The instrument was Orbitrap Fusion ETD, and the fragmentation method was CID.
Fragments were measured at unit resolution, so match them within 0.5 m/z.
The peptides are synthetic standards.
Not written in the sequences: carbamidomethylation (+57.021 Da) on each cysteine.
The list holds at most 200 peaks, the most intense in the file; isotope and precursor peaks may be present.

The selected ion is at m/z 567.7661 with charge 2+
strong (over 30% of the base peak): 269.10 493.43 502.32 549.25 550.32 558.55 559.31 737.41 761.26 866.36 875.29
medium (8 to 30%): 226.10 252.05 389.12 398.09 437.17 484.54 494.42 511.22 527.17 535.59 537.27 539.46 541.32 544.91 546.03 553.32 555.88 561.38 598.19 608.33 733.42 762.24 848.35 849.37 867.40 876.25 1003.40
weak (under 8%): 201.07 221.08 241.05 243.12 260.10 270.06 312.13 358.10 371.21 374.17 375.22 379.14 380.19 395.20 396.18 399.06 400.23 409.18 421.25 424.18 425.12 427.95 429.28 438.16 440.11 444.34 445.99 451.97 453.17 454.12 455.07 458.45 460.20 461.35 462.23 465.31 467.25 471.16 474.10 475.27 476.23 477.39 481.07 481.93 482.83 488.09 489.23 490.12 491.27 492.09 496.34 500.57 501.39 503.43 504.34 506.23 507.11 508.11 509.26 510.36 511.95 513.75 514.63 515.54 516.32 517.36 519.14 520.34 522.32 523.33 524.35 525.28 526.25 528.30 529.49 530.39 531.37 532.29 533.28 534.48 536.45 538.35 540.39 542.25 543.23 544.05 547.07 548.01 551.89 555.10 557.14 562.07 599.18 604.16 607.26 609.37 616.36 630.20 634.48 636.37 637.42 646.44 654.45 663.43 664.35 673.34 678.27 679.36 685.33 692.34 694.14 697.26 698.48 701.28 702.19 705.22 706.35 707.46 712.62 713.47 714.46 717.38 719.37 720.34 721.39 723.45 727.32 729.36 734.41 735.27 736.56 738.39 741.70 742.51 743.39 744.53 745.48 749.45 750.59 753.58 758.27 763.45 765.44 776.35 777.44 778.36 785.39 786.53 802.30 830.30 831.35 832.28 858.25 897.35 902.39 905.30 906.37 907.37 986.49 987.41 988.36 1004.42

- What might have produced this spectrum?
  1. MHEEAYNKL, probability 0.99

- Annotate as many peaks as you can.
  [(241.05, "a2"), (252.05, "b2-NH3"), (269.10, "b2"), (374.17, "y3"), (398.09, "b3"), (399.06, "b3 13C"), (502.32, "y8 2+ or b8 2+"), (527.17, "b4"), (528.30, "b4 13C"), (537.27, "y4"), (538.35, "y4 13C"), (558.55, "prec-H2O 2+"), (598.19, "b5"), (599.18, "b5 13C"), (608.33, "y5"), (609.37, "y5 13C"), (737.41, "y6"), (738.39, "y6 13C"), (761.26, "b6"), (762.24, "b6 13C"), (848.35, "y7-H2O"), (866.36, "y7"), (867.40, "y7 13C"), (875.29, "b7"), (876.25, "b7 13C"), (1003.40, "b8 or y8")]